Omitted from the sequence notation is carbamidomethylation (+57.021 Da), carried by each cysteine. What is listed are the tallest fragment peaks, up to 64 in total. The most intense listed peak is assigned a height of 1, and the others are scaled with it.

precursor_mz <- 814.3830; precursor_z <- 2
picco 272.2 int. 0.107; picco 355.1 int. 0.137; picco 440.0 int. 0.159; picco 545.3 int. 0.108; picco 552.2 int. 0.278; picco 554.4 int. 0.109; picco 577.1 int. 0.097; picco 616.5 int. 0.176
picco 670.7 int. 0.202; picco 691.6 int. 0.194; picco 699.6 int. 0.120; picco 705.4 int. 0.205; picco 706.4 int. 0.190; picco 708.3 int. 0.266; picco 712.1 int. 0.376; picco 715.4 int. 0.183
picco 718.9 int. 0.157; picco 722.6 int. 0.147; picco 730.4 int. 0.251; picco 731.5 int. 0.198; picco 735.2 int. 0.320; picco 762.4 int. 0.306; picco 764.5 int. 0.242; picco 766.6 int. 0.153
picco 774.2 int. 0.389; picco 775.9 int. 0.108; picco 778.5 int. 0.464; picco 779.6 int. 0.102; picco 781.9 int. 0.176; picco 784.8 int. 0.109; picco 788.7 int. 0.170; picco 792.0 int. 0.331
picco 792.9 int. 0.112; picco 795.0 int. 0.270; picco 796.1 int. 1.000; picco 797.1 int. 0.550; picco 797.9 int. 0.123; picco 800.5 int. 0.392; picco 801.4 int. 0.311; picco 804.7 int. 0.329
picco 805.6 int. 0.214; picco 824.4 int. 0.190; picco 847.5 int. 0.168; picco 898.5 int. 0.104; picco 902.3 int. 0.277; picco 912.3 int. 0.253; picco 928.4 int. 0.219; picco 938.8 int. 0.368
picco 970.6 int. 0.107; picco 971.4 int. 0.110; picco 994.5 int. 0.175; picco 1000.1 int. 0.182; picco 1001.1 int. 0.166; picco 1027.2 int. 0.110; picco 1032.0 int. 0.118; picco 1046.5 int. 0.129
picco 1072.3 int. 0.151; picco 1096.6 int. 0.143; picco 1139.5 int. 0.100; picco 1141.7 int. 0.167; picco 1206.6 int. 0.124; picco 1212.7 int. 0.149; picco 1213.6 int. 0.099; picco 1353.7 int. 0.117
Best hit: SEAGAAFGNDGVYLEK (confidence 99%)
Modified residues: none; Elemental formula: C71H106N18O26; Monoisotopic mass: 1626.7526 Da; Precursor error: -0.7 ppm; Intensity explained: 10%; Cleavages seen: 5 of 15; Protein match: Biotin carboxylase (KP509_34G002700, A0A8T2QHI8); Protein positions: 267-282; Species: Ceratopteris richardii; Measured neutral mass: 1626.751 Da
Peak annotations: y4 552.2, y6 708.3, b10-H2O 902.3, y9 994.5, y10 1141.7, y11 1212.7, y11 isotope 1213.6

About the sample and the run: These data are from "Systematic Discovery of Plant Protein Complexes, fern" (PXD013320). The sample under study is from Ceratopteris richardii. Recorded for this sample: run type: fraction series; material: frond extract; extract: native extract, size exclusion chromatography. Enzyme used for proteolysis: trypsin. MS used: Orbitrap Fusion. Fragments were measured at unit resolution, so match them within 0.5 m/z.